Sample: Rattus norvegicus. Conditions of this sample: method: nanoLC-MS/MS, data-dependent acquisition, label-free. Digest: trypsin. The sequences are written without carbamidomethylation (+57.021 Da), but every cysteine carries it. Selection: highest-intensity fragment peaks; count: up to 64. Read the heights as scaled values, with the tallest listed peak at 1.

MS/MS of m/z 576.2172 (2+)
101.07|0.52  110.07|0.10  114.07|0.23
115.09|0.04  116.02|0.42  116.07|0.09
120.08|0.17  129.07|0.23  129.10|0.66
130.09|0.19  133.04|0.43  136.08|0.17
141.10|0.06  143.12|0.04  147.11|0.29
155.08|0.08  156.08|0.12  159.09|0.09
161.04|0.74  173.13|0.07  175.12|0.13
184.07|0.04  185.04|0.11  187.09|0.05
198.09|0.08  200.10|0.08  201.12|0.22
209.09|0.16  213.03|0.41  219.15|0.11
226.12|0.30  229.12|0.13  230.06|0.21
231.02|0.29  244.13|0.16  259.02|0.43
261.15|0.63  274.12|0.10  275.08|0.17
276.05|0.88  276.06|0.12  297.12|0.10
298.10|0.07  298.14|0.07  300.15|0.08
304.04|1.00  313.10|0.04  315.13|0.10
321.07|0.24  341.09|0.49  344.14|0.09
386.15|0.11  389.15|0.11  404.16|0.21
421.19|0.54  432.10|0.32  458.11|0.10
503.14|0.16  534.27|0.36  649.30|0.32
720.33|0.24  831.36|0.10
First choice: CCQ[-17.0265]ADLCNK (90%)
Elemental formula: C43H70N14O17S3 | Calculated mass: 1150.4206 Da | Intensity explained: 36% | Bonds covered: 7 of 8 | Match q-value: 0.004 | Stretches of unproven order: none
Labelled peaks: 129.10 [y1-H2O], 130.09 [y1-NH3], 133.04 [a1], 147.11 [y1], 244.13 [y2-NH3], 261.15 [y2], 298.10 [int(Q[-17.0265]AD)], 300.15 [int(ADL)], 321.07 [b2], 389.15 [int(DLC)], 404.16 [y3-NH3], 421.19 [y3], 432.10 [b3], 503.14 [b4], 534.27 [y4], 649.30 [y5], 720.33 [y6], 831.36 [y7]